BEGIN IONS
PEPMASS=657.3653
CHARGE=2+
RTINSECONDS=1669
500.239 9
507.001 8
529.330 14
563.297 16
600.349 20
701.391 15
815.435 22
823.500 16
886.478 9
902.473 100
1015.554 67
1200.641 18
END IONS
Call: IGQLSNTAASVPR
Assignment confidence: very high, 99%
Runners-up: none found
Modifications: none
Stretches of unproven order: G2-Q3, A8-R13
Peak annotations:
y6: 600.349
y7: 701.391
y8: 815.435
y9: 902.473
y10: 1015.554
y12: 1200.641
y11-18^2+: 563.297

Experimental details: Taxon: Arabidopsis thaliana. Sample conditions: strain: Col-0; time: 2.5 weeks growth; medium: soil, 16 hour photoperiod. Peptides were produced with trypsin as the protease. MS used: Q Exactive.